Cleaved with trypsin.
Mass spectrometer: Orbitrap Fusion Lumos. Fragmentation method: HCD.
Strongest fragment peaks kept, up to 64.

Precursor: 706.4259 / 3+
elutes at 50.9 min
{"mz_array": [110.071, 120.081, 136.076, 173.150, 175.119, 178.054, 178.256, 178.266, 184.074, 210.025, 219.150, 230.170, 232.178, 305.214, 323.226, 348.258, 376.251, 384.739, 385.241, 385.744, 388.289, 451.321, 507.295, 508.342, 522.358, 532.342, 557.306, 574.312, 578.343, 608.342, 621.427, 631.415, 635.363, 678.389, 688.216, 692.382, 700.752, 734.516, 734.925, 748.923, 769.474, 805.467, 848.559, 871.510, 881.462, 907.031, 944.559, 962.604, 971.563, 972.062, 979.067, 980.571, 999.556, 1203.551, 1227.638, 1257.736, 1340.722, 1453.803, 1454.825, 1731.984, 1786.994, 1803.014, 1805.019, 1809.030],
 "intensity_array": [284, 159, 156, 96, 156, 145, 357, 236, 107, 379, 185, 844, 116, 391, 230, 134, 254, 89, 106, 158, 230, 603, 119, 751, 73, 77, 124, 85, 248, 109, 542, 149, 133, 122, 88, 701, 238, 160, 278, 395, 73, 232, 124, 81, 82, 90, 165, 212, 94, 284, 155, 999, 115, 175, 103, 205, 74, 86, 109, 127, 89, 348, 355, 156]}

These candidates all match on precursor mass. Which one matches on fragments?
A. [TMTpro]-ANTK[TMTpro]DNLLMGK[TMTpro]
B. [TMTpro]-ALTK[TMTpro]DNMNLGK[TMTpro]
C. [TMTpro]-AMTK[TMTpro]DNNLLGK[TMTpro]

C, namely [TMTpro]-AMTK[TMTpro]DNNLLGK[TMTpro]. Compare the matched b and y ions: 5 for A, 8 for B and 15 for C.

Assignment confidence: confident
What each peak is:
305.214: whole tag
348.258: a1
376.251: b1
451.321: y1
507.295: b2
508.342: y2
578.343: b5 2+
608.342: b3
621.427: y3
635.363: b6 2+
692.382: b7 2+
700.752: precursor-NH3 3+
734.516: y4
748.923: b8 2+
805.467: b9 2+
848.559: y5
871.510: y10 2+
962.604: y6